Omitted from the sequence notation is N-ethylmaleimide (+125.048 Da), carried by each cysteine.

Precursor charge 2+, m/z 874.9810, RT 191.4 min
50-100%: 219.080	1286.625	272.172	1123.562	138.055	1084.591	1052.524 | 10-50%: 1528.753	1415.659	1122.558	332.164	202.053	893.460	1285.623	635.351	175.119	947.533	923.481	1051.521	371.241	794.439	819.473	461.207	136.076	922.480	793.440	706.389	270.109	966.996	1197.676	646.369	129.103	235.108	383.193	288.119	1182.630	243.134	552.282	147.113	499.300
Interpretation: YAVAFIHQLAPYLSR, very strong, 99%
Modifications: none
Precursor mass error: +3.7 ppm
Bond coverage: 9 of 14
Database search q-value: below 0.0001
Matched peaks: imm(Y) (136.076), y1 (175.119), b2 (235.108), b5 (552.282), y5 (635.351), y6 (706.389), y14(2+) (793.440), y7 (819.473), y8 (947.533), y9 (1084.591), y10 (1197.676)
Likely interfering peptide: AM[Oxidation]LEYAEEFFQVPR (2+), giving b2 (219.080), y2 (272.172), b3 (332.164), y3 (371.241), b4 (461.207), y4 (499.300), y5 (646.369), y7 (922.480), y8 (1051.521), y9 (1122.558), y10 (1285.623)

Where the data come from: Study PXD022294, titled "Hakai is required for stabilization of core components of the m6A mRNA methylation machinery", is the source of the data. The sample derives from Drosophila melanogaster. Recorded for this sample: strain: S2R+; material: cells; genotype: control knockdown (lacZ dsRNA). For digestion, trypsin was used. The mass spectrometer used was Q Exactive Plus, with HCD as the fragmentation method.